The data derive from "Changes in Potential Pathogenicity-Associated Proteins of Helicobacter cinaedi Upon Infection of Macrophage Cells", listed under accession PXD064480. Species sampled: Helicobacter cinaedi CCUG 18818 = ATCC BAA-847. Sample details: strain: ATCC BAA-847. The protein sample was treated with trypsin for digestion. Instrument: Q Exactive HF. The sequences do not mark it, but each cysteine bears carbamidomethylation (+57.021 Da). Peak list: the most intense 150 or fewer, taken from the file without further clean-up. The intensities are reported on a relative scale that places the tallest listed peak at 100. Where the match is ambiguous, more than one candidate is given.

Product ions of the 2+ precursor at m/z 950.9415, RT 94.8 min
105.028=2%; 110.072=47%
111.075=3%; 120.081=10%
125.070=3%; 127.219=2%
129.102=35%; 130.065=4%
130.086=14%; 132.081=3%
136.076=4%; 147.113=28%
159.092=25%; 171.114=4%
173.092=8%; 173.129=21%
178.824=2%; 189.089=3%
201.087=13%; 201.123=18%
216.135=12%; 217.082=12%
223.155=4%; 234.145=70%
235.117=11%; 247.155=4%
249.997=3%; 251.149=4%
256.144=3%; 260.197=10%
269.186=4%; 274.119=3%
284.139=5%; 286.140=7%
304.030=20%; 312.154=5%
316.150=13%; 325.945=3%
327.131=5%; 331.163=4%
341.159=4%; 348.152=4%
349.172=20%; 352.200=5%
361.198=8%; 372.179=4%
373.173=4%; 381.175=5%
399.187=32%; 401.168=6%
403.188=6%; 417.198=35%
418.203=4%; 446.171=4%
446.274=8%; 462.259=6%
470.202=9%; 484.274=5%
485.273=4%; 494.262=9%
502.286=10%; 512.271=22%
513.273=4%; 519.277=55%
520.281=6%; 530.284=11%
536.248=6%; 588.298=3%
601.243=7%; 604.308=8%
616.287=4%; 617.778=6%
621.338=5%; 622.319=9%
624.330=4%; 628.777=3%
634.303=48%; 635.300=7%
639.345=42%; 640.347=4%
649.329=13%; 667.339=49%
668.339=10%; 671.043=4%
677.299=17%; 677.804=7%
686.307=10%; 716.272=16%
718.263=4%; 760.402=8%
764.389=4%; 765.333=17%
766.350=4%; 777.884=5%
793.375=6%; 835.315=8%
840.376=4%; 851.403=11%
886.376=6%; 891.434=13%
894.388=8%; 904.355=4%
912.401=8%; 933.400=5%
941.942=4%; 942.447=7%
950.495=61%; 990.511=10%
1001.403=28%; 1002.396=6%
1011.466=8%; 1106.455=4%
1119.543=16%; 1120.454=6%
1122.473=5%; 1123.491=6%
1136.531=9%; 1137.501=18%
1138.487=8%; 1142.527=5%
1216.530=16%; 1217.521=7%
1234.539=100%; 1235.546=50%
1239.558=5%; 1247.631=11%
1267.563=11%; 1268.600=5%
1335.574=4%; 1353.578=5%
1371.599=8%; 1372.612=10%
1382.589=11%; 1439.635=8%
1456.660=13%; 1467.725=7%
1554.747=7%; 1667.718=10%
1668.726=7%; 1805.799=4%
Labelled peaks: 147.113 y1, 234.145 y2, 349.172 y3, 462.259 y4, 519.277 y5, 634.303 y6, 765.333 y7, 894.388 y8, 1137.501 y10, 1234.539 y11, 617.778 y11++, 1371.599 y12, 686.307 y12++, 793.375 y14++, 201.123 b2, 316.150 b3, 417.198 b4, 530.284 b5, 667.339 b6, 764.389 b7, 1136.531 b10, 1267.563 b11, 1382.589 b12, 1439.635 b13, 1667.718 b15, 129.102 y1-H2O, 130.086 y1-NH3, 216.135 y2-H2O, 331.163 y3-H2O, 616.287 y6-H2O, 933.400 y9-H2O, 1120.454 y10-NH3, 1216.530 y11-H2O, 1353.578 y12-H2O, 677.299 y12-H2O++, 399.187 b4-H2O, 512.271 b5-H2O, 649.329 b6-H2O, 173.129 a2, 502.286 a5, 639.345 a6, 941.942 prec-H2O++, 171.114 int GL, 189.089 int DT-CO, 217.082 int DT, 223.155 int LH-CO, 235.117 int HP, 251.149 int LH, 256.144 int PW-CO, 284.139 int PW, 286.140 int N(deam)GL, 341.159 int PWG, 352.200 int TLH, 373.173 int GLDS, 401.168 int N(deam)GLD, 470.202 int PWGE, 601.243 int PWGEM, 716.272 int PWGEMN(deam), 110.072 imm. H, 159.092 imm. W, 111.075 imm. H isotope, 418.203 b4 isotope, 513.273 b5-H2O isotope, 520.281 y5 isotope, 640.347 a6 isotope, 668.339 b6 isotope, 677.804 y12-H2O++ isotope, 942.447 prec-H2O++ isotope, 1235.546 y11 isotope, 1372.612 y12 isotope, 1668.726 b15 isotope
Top hit: SIDTLHPWGEMN(deam)GLDSK (99%)
PTMs: deamidation on N12; Chemical formula: C82H125N21O29S; Theoretical neutral mass: 1899.8673 Da; Residues whose order the peaks leave open: S1-I2, W8-G9